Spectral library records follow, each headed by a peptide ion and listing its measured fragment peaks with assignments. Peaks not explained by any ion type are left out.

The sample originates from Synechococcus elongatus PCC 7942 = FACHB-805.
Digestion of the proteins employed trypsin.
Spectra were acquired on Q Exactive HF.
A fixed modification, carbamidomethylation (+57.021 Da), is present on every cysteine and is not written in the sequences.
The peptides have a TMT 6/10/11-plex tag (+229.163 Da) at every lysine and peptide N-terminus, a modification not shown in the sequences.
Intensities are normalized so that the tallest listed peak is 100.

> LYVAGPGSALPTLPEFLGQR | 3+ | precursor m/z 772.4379
155.082	15	GP internal
171.113	10	VA internal
175.119	17	y1
181.097	31	PT-18 internal
199.108	19	PT internal
212.103	8	GPG internal
227.103	15	PE internal
230.170	16	tag ion
343.254	16	b1
360.199	6	y3
374.171	16	PEF internal
487.255	6	LPEF internal
506.318	29	b2
577.391	6	a3
605.386	47	b3
620.351	18	y5
676.423	63	b4
733.445	100	b5
829.421	6	y7-17
846.447	64	y7
887.519	8	b7
956.540	16	b8-18
959.531	9	y8
974.551	16	b8
1017.595	6	a9
1027.577	8	b9-18
1045.588	21	b9
1060.579	10	y9
1139.621	7	y10-18
1157.632	79	y10
Estimated confidence: 0.99

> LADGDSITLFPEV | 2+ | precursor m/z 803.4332
120.081	58	immonium F
229.118	37	y2-18
230.170	100	tag ion
343.254	27	b1
344.182	63	y3
414.291	33	b2
529.319	72	b3
701.367	40	b5
788.399	45	b6
984.520	33	b8-18
1002.531	21	b8
Estimated confidence: 0.99

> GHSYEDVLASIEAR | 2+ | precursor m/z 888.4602
110.072	32	immonium H
136.076	9	immonium Y
158.092	22	y1-17
175.119	71	y1
229.129	15	y2-17
230.170	71	tag ion
246.156	100	y2
259.197	17	a1
287.192	47	b1
396.256	38	a2
424.250	42	b2
483.288	12	a3
509.246	37	b7^2
511.283	27	b3
565.788	12	b8^2
646.352	20	y6
674.346	11	b4
759.435	13	y7
803.389	13	b5
858.505	61	y8
918.415	66	b6
973.531	17	y9
1017.484	26	b7
1102.574	16	y10
1130.569	14	b8
1201.603	9	b9
1265.639	14	y11
1352.670	25	y12
Estimated confidence: 0.99